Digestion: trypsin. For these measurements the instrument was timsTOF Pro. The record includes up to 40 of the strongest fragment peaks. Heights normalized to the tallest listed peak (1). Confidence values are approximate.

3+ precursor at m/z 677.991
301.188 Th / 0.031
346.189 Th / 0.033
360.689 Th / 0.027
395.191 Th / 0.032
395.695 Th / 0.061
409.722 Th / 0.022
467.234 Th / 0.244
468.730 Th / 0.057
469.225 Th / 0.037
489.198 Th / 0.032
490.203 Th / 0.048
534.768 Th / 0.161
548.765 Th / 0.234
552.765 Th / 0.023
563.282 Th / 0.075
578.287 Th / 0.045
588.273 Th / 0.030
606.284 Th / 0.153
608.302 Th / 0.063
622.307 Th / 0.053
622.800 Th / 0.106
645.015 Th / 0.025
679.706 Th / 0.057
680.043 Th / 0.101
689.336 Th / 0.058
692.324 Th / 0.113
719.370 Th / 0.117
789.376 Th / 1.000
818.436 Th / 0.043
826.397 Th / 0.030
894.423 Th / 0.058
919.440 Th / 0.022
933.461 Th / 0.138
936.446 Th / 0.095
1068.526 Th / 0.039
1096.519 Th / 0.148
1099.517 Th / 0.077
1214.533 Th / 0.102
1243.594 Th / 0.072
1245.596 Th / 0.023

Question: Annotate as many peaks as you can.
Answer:
y3 +GPK: 301.188
y5 +FD: 563.282
y6 +E: 692.324
y7 +P: 789.376
y7++: 395.191
y8 +F: 936.446
y8++: 468.730
y9 +Y: 1099.517
y10 +D: 1214.533
y15++: 894.423
b4: 469.225
b5 +H: 606.284
b6 +L: 719.370
b7 +V: 818.436
b7++: 409.722
b8 +D: 933.461
b8++: 467.234
b9 +Y: 1096.519
b9++: 548.765
b10 +F: 1243.594
b10++: 622.307
b5-H2O: 588.273
a5: 578.287
a9: 1068.526
internal-PEFD: 489.198

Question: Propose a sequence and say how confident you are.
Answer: IMHSHLVDYFPEFDGPK (0.99)

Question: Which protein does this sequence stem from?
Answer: Guanine nucleotide-binding protein subunit alpha (EDS130_LOCUS18859, A0A814MGU5, Adineta ricciae), residues 332 to 348 (shared; other genes: 7).

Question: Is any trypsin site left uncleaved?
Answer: No site was missed.

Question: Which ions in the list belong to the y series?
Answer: y3, y5, y6, y7, y8, y9, y10 and y15.

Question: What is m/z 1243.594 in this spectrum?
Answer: That peak, m/z 1243.594, is b10: the first 10 residues (IMHSHLVDYF), charge 1+.